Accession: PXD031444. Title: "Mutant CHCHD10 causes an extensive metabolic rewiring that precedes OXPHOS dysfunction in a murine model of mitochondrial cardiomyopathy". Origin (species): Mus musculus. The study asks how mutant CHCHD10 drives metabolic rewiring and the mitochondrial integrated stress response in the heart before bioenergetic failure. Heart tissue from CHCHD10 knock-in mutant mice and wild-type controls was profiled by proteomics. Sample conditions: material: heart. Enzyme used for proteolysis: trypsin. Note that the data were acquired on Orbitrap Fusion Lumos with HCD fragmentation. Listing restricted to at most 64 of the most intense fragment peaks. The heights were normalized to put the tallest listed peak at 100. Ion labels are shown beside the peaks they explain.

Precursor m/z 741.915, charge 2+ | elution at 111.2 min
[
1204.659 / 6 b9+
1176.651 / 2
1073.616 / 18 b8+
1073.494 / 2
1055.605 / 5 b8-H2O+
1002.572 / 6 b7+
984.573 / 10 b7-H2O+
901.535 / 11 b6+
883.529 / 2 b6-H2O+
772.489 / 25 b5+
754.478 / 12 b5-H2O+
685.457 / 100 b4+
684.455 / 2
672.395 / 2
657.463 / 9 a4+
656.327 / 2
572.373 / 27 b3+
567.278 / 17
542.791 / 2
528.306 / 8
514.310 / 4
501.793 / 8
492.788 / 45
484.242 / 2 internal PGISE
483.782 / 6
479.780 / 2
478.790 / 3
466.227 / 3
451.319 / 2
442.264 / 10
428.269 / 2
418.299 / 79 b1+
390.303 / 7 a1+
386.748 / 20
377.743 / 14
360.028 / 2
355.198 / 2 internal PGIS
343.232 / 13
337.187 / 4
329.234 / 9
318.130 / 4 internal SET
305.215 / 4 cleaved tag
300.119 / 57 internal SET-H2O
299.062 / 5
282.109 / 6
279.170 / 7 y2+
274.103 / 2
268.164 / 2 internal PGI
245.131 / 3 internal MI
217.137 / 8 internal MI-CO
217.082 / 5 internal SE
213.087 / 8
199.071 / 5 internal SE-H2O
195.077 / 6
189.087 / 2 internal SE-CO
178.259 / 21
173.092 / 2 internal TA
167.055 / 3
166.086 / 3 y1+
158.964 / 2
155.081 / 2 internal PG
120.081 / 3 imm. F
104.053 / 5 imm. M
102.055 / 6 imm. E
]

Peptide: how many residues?
The peptide is 11 residues long.

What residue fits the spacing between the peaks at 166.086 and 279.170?
gap=113.084; residue=leucine or isoleucine (L/I); residue mass=113.084

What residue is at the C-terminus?
The residue is phenylalanine (F).

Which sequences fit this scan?
(+304.21)-LPGISETAMIF
ID confidence: 99%

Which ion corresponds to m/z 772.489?
You are looking at b5+ at m/z 772.489, which corresponds to the first 5 residues (LPGIS), charge 1+.

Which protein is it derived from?
Succinate dehydrogenase [ubiquinone] flavoprotein subunit, mitochondrial (Sdha, Q8K2B3), residues 380 to 390.

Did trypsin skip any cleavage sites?
None present.